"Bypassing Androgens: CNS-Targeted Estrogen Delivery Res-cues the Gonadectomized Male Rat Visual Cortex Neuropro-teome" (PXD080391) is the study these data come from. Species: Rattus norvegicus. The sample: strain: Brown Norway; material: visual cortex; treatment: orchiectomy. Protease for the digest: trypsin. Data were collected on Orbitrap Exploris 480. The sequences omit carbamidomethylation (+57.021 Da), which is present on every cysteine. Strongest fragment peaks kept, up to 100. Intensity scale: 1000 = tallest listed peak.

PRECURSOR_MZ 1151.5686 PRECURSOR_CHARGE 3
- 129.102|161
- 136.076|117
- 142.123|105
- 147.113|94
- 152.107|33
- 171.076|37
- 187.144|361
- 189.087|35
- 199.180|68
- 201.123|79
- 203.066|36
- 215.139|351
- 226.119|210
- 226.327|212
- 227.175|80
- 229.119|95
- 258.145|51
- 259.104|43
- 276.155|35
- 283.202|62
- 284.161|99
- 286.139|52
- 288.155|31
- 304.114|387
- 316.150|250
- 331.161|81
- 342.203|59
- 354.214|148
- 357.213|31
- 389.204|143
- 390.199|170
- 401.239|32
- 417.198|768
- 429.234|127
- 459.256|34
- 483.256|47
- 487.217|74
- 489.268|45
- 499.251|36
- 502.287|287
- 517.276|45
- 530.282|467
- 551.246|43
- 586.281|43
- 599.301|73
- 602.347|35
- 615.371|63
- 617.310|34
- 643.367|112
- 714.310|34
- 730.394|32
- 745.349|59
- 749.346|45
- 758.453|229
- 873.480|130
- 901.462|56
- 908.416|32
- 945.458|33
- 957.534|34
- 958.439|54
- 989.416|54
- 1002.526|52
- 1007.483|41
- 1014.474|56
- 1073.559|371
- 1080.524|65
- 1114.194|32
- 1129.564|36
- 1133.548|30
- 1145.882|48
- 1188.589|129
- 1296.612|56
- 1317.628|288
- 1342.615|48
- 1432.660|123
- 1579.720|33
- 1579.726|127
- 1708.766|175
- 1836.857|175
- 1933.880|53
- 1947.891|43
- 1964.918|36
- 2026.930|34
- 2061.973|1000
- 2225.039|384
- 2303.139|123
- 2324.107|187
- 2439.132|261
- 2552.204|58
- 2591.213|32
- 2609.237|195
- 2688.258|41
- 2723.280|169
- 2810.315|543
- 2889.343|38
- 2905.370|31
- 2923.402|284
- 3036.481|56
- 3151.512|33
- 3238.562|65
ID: ITSDLLSNGIDVYPQKEFDEDAEDRLVNEK [fairly confident, 90%]
Chemical formula: C149H234N38O56
Calculated monoisotopic mass: 3451.6631 Da
Intensity explained: 86%
Bond coverage: 28 of 29
Measured neutral mass: 3451.684 Da
Residues whose order the peaks leave open: I1-T2
Peaks accounted for: 129.102 -> y1-H2O | 136.076 -> imm. Y | 147.113 -> y1 | 171.076 -> TS-H2O internal | 187.144 -> a2 | 189.087 -> TS internal | 199.180 -> LL-CO internal | 201.123 -> LS internal | 203.066 -> SD internal | 215.139 -> b2 | 226.119 -> PQ internal | 227.175 -> LL internal | 229.119 -> DL internal | 258.145 -> y2-H2O | 259.104 -> SNG internal | 276.155 -> y2 | 284.161 -> b3-H2O | 286.139 -> GID internal | 304.114 -> TSD internal | 316.150 -> SDL internal | 342.203 -> DLL internal | 354.214 -> PQK internal | 389.204 -> a4 | 390.199 -> y3 | 417.198 -> b4 | 429.234 -> SDLL internal | 483.256 -> PQKE internal | 489.268 -> y4 | 502.287 -> a5 | 517.276 -> YPQK internal | 530.282 -> b5 | 586.281 -> y10-NH3²⁺ | 602.347 -> y5 | 615.371 -> a6 | 643.367 -> b6 | 730.394 -> b7 | 745.349 -> PQKEFD internal | 758.453 -> y6 | 873.480 -> y7 | 901.462 -> b9 | 1002.526 -> y8 | 1073.559 -> y9 | 1129.564 -> b11 | 1145.882 -> precursor-NH3³⁺ | 1188.589 -> y10 | 1296.612 -> y22-NH3²⁺ | 1317.628 -> y11 | 1432.660 -> y12 | 1579.726 -> y13 | 1708.766 -> y14 | 1836.857 -> y15 | 1947.891 -> y16-NH3 | 1964.918 -> y16 | 2061.973 -> y17 | 2225.039 -> y18 | 2324.107 -> y19 | 2439.132 -> y20 | 2552.204 -> y21 | 2591.213 -> y22-H2O | 2609.237 -> y22 | 2723.280 -> y23 | 2810.315 -> y24 | 2905.370 -> y25-H2O | 2923.402 -> y25 | 3036.481 -> y26 | 3151.512 -> y27 | 3238.562 -> y28